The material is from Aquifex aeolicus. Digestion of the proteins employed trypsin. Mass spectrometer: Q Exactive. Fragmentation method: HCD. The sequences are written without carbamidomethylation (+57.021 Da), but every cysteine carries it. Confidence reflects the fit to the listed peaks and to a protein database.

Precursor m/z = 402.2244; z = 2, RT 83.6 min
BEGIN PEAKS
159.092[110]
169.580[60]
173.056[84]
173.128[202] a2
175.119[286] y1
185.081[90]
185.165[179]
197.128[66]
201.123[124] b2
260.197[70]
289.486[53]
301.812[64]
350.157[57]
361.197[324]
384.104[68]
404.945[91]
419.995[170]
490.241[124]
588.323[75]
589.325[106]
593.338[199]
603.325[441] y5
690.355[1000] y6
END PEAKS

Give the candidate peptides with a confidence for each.
LSPYAPR (confidence 0.90)

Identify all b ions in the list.
b2.

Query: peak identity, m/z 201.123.
At m/z 201.123 the ion is b2, which denotes the first 2 residues (LS), charge 1+.

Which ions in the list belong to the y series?
y1, y5 and y6.

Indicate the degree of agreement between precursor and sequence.
m/z (calc) = 402.2241; error = +0.6 ppm.